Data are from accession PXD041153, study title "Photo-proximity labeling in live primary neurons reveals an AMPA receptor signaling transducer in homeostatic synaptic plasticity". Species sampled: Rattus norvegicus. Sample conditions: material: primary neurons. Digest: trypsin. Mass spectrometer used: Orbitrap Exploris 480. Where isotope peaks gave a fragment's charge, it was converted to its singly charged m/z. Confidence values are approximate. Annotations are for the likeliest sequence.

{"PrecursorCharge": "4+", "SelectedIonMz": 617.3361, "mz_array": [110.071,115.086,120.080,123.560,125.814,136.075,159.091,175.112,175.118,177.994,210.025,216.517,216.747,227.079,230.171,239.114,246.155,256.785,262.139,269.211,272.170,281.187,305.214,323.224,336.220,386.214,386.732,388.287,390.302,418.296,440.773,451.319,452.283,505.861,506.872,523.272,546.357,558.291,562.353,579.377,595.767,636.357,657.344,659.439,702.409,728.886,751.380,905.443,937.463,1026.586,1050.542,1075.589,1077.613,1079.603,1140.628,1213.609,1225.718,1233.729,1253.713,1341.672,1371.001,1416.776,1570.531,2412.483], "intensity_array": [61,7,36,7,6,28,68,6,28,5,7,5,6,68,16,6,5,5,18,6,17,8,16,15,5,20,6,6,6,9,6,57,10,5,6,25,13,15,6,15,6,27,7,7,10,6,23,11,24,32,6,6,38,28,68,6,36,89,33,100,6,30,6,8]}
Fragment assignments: imm(H) at 110.071, imm(Y) at 136.075, imm(W) at 159.091, y1 at 175.118, int TH at 239.114, y4 2+ at 262.139, y2 at 272.170, intact tag at 305.214, y3 at 386.214, a1 at 390.302, b1 at 418.296, y4 at 523.272, b2 at 546.357, y5 at 636.357, b3 at 659.439, y6 at 751.380, y7 at 937.463, b6 at 1026.586, y8 at 1050.542, b7 at 1140.628, y9 at 1213.609, a8 at 1225.718, b8 at 1253.713, b9 at 1416.776
Interpretation: (+304.21)-LQITHENIYLWDIHNPR (very strong, 99%)
PTMs: a TMTpro tag on the N-terminus
Chemical formula: C107[13C]7H173N29[15N]2O30
Mass error: +0.5 ppm
From protein: Docking protein 4 (Dok4, B0BNA8)
Protein's organism: Rattus norvegicus
Neutral mass: 2465.315 Da
Residues the ladder does not order: T4-E6